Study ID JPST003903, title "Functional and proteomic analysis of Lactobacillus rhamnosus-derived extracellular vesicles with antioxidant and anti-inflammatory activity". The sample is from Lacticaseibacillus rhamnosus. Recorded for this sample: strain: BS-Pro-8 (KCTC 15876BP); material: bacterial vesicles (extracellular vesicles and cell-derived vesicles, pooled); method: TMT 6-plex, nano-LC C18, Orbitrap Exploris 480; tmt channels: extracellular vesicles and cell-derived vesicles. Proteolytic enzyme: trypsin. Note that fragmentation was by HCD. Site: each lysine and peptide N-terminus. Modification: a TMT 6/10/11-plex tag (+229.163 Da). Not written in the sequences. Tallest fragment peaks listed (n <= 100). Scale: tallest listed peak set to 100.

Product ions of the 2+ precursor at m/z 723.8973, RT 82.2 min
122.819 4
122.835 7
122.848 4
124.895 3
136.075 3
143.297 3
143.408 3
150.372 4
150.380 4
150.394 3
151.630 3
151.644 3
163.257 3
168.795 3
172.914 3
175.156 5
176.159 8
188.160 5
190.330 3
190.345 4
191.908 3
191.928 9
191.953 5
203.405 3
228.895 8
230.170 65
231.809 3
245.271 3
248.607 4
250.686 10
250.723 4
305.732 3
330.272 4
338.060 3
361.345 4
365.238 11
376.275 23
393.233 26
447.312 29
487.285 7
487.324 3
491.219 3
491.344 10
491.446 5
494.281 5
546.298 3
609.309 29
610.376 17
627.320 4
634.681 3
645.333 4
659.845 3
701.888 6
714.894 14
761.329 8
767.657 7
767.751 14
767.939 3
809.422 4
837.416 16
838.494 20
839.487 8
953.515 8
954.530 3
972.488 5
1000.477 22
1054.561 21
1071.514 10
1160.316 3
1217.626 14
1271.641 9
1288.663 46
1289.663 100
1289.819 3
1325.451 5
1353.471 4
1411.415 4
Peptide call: YTN[Deamidated]DLYAK (very strong)
PTMs: deamidation on N3
Calculated monoisotopic mass: 1445.7808 Da
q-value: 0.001
Neutral mass: 1445.780 Da
Fragment annotation: 376.275 y(1) | 447.312 y(2) | 610.376 y(3) | 838.494 y(5) | 953.515 y(6) | 1054.561 y(7) | 393.233 b(1) | 494.281 b(2) | 609.309 b(3) | 837.416 b(5) | 1000.477 b(6) | 1071.514 b(7) | 365.238 a(1) | 809.422 a(5) | 972.488 a(6) | 714.894 p-H2O++ | 136.075 Y immonium | 230.170 intact tag